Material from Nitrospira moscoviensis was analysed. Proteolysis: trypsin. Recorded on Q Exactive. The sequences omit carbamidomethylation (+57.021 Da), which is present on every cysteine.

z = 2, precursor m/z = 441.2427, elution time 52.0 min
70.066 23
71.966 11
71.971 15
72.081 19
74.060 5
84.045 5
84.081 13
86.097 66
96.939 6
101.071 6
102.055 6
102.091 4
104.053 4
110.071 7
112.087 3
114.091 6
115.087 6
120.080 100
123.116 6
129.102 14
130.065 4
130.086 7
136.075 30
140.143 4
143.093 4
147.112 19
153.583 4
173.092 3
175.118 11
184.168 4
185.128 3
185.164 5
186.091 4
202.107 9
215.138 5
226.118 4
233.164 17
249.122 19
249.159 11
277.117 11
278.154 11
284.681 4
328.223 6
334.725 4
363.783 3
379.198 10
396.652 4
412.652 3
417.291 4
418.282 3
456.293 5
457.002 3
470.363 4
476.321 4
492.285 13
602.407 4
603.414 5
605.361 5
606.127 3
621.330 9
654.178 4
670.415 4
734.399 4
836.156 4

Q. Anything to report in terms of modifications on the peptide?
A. None to report.

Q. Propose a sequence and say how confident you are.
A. FEIITMK
Assignment confidence: 99%

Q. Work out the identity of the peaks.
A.
147.112,y1 +K
278.154,y2 +M
379.198,y3 +T
492.285,y4 +I
605.361,y5 +I
734.399,y6 +E
277.117,b2 +FE
129.102,y1-H2O
130.086,y1-NH3
249.122,a2
215.138,internal IT
328.223,internal IIT
74.060,immonium T
84.045,immonium E-H2O
84.081,immonium K-NH3
86.097,immonium L/I
102.055,immonium E
104.053,immonium M
120.080,immonium F

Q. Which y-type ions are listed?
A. y1, y2, y3, y4, y5 and y6.

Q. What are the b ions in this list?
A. b2.

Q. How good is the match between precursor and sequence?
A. The computed m/z is 441.2437; the error is therefore -2.2 ppm.

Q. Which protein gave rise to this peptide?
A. Acetylornithine aminotransferase (argD, A0A0K2G7C3), residues 129 to 135.